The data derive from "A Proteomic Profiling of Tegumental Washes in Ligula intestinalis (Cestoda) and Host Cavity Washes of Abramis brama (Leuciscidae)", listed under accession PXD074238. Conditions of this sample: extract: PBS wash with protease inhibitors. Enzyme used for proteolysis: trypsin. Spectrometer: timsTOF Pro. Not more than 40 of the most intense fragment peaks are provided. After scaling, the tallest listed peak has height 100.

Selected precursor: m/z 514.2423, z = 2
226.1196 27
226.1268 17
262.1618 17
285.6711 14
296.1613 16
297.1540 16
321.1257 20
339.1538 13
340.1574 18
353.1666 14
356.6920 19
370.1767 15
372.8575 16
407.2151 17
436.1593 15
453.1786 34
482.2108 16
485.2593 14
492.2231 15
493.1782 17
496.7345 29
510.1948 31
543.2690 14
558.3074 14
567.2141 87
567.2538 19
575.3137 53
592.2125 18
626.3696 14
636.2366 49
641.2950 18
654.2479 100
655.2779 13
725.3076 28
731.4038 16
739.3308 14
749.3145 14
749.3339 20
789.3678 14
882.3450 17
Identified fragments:
* 575.3137 = y6
* 356.6920 = y7²⁺
* 407.2151 = y8²⁺
* 453.1786 = b4
* 510.1948 = b5
* 567.2141 = b6
* 654.2479 = b7
* 636.2366 = b7-H2O
* 749.3145 = b8-H2O
Putative peptide: (fo)-EGTHGGSLNK
Match probability: 0.85
Close rivals: something else (0.15)
Modifications: formylation on the N-terminus | Molecular formula: C41H66N14O17 | Mass error: -2.9 ppm | Backbone bonds with an ion: 6 of 9 | Neutral mass: 1026.470 Da